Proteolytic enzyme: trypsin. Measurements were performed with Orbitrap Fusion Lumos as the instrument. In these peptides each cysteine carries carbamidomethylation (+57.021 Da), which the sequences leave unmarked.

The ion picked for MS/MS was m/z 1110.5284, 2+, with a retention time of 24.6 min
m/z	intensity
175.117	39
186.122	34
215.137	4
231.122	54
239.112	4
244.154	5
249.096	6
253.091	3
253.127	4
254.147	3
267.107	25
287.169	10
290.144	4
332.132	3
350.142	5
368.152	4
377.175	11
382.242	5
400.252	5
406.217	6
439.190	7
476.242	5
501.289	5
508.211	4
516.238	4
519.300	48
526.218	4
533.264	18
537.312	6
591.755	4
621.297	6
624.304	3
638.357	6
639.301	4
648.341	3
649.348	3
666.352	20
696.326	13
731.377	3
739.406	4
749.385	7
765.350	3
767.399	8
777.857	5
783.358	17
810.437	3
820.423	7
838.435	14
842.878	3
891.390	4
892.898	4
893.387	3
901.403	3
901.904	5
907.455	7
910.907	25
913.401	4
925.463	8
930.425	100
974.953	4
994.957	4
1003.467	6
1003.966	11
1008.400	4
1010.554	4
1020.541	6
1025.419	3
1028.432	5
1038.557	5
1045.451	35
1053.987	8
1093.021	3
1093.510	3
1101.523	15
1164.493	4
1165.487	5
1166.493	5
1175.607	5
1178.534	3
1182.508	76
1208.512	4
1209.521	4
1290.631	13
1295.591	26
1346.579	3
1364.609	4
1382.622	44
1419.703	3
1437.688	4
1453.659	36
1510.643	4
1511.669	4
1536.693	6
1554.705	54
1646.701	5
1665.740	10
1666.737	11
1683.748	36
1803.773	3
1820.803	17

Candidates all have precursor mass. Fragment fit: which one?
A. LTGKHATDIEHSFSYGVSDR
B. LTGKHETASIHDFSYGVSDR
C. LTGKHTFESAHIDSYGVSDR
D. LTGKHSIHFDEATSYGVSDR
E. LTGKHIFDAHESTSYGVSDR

Final answer: B, LTGKHETASIHDFSYGVSDR. How many b and y ions does each candidate match? 20 for A, 33 for B, 18 for C, 18 for D and 17 for E.

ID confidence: 0.99
Fragment annotation:
175.117: y(1)
186.122: int GK
215.137: b(2)
239.112: int HE-CO
249.096: int HE-H2O
253.091: int HD
254.147: b(3)-H2O
267.107: int HE
287.169: int TGK
290.144: y(2)
350.142: int HET-H2O
368.152: int HET
377.175: y(3)
382.242: b(4)-H2O
400.252: b(4)
439.190: int HETA
476.242: y(4)
516.238: y(5)-NH3
519.300: b(5)-H2O
533.264: y(5)
537.312: b(5)
591.755: y(10)++
638.357: a(6)
648.341: b(6)-H2O
666.352: b(6)
696.326: y(6)
739.406: a(7)
749.385: b(7)-H2O
765.350: y(7)-H2O
767.399: b(7)
777.857: y(14)++
783.358: y(7)
810.437: a(8)
820.423: b(8)-H2O
838.435: b(8)
901.904: y(16)-H2O++
907.455: b(9)-H2O
910.907: y(16)++
913.401: y(8)-NH3
925.463: b(9)
930.425: y(8)
974.953: y(17)++
994.957: y(18)-NH3++
1003.467: y(18)++
1003.966: y(18)++ 13C
1010.554: a(10)
1020.541: b(10)-H2O
1028.432: y(9)-NH3
1038.557: b(10)
1045.451: y(9)
1053.987: y(19)++
1101.523: precursor-H2O++
1164.493: y(10)-H2O
1165.487: y(10)-NH3
1166.493: y(10)-NH3 13C
1175.607: b(11)
1182.508: y(10)
1290.631: b(12)
1295.591: y(11)
1364.609: y(12)-H2O
1382.622: y(12)
1419.703: b(13)-H2O
1437.688: b(13)
1453.659: y(13)
1536.693: y(14)-H2O
1554.705: y(14)
1665.740: y(15)-H2O
1666.737: y(15)-H2O 13C
1683.748: y(15)
1803.773: y(16)-NH3
1820.803: y(16)